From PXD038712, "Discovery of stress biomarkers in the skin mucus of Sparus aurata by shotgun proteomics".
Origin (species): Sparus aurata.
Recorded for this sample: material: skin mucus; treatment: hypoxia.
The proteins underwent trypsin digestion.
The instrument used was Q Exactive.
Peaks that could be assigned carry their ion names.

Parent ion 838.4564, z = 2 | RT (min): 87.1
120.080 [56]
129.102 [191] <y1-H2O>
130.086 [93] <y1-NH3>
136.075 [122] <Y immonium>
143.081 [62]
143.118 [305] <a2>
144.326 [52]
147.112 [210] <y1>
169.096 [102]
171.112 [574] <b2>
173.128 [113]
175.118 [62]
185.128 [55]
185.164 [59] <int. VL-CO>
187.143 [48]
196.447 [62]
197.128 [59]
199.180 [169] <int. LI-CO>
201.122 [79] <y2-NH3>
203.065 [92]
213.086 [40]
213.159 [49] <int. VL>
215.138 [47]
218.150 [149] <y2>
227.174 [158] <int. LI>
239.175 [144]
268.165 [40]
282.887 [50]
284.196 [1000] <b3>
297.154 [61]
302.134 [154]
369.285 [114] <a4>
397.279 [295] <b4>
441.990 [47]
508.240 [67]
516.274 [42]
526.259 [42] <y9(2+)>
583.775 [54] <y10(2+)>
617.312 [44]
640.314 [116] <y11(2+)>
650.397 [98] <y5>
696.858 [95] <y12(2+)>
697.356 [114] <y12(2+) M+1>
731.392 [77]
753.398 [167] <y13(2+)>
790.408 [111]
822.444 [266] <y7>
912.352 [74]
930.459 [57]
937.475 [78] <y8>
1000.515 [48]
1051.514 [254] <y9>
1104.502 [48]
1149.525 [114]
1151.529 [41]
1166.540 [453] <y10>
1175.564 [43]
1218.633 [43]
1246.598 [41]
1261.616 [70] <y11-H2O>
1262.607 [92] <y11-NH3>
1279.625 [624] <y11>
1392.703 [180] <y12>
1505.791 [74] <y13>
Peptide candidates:
1. AVLILDNDGDRLYAK - 99%
Modifications: none; Calculated monoisotopic mass: 1674.8941 Da; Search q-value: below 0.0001; Protein: Coatomer subunit zeta (COPZ1, A0A671X9N0); Residues: 39-53; Neutral mass: 1674.898 Da